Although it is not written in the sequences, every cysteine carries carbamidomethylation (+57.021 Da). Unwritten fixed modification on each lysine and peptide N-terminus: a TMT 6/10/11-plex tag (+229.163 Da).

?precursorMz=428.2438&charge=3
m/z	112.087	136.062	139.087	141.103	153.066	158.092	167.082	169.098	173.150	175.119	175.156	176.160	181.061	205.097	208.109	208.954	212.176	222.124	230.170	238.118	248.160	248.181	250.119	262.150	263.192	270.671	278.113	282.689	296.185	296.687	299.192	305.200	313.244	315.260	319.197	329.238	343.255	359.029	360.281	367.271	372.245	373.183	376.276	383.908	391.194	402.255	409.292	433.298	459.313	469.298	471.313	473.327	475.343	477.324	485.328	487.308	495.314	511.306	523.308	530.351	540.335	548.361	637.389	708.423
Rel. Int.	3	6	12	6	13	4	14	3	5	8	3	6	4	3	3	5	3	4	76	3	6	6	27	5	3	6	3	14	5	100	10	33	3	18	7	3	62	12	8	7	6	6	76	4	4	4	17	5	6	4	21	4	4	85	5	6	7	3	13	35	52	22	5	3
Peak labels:
  376.276 y1
  477.324 y2
  548.361 y3
  343.255 b1
  471.313 b2
  459.313 y2-H2O
  530.351 y3-H2O
  540.335 b3-H3PO4
  637.389 b4-H3PO4
  708.423 b5-H3PO4
  315.260 a1
  141.103 int PA-CO
  169.098 int PA
  230.170 tag ion
Candidate peptides:
- LQS[+79.9663]PATK - 0.99
Modifications: phosphorylation on S3
Molecular formula: C48[13C]8H98N11[15N]2O18P
Calculated monoisotopic mass: 1281.7099 Da
Bonds covered: 5 of 6
Protein match: Periplakin (PPL, O60437)
Measured neutral mass: 1281.710 Da

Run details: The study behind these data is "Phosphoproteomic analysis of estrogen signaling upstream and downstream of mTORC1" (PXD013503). Sample origin: Homo sapiens. Data acquired on Q Exactive.